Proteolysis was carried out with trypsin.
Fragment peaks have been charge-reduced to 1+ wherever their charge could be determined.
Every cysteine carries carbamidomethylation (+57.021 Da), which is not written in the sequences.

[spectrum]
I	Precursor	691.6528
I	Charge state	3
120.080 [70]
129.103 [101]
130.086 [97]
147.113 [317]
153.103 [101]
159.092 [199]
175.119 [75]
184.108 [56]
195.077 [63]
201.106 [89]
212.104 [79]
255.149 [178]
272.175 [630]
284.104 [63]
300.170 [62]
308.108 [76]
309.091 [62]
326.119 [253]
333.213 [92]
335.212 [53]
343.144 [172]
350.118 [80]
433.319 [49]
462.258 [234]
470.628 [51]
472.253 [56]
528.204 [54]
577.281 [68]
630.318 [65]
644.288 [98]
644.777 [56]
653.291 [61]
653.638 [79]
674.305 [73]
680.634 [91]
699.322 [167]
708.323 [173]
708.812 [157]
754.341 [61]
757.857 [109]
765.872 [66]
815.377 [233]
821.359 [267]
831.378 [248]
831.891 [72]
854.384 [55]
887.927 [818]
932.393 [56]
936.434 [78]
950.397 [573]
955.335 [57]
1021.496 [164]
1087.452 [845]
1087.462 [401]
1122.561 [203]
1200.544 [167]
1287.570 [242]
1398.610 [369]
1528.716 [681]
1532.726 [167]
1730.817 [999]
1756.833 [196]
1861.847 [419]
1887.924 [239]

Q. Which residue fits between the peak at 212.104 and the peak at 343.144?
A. A difference of 131.040 is observed; it matches methionine (M), residue mass 131.040.

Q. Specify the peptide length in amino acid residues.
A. It has 18 residues.

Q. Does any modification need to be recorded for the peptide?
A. No modifications to list.

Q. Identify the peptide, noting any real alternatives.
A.
* NPMTTLQSIHEDEDESVK | almost certain, 99%

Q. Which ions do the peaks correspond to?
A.
147.113 → y1
333.213 → y3
462.258 → y4
577.281 → y5
821.359 → y7
950.397 → y8
1087.452 → y9
1200.544 → y10
1287.570 → y11
644.288 → y11(2+)
708.323 → y12(2+)
1528.716 → y13
815.377 → y14(2+)
1730.817 → y15
1861.847 → y16
653.638 → y17(3+)
212.104 → b2
343.144 → b3
129.103 → y1-H2O
130.086 → y1-NH3
932.393 → y8-H2O
1398.610 → y12-NH3
699.322 → y12-H2O(2+)
195.077 → b2-NH3
326.119 → b3-NH3
528.204 → b5-NH3
184.108 → a2